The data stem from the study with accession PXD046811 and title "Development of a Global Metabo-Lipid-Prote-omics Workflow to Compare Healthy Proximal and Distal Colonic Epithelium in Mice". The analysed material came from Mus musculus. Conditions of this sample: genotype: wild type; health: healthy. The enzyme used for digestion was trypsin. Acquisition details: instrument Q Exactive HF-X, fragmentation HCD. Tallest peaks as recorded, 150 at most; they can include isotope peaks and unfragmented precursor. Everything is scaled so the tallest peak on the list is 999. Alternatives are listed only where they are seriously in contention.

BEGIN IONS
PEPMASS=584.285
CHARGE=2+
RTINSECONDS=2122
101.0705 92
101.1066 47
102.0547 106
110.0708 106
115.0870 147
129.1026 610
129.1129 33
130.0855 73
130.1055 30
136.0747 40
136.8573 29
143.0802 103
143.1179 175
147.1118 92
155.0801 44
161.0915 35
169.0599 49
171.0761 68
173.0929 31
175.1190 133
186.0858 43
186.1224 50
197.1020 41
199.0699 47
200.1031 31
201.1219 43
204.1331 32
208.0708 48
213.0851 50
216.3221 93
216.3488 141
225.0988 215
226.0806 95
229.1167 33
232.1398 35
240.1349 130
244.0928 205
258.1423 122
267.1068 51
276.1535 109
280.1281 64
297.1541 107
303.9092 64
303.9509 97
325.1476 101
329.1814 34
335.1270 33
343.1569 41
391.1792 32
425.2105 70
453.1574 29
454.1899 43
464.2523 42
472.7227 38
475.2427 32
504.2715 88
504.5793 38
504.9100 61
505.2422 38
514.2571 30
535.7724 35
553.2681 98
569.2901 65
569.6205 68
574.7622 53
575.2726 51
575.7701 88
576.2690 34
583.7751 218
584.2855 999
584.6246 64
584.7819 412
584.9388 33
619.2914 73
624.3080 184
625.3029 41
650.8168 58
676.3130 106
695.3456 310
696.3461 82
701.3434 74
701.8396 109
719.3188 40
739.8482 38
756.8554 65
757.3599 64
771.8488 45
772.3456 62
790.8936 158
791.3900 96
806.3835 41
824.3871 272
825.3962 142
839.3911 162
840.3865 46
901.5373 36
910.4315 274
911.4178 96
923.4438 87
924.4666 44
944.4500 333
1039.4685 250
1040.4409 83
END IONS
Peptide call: KEAYGDLSER
Assignment confidence: 99%
Other possibilities: none in contention
Modified residues: none
Chemical formula: C49H78N14O19
Backbone bonds with an ion: 6 of 9
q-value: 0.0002
Protein: Polypeptide N-acetylgalactosaminyltransferase 4 (Galnt4, O08832)
Residues: 403-412
Organism: Mus musculus
Assigned peaks:
a1 101.1066
immonium E 102.0547
immonium R 129.1129
immonium Y 136.0747
y1 175.1190
b2-18 240.1349
b2 258.1423
b3 329.1814
y4 504.2715
p-18^2+ 575.2726
p-17^2+ 575.7701
p-17^2+ M+1 576.2690
p^2+ 584.2855
p^2+ M+1 584.7819
y6 676.3130
y7 839.3911
y8 910.4315
y9 1039.4685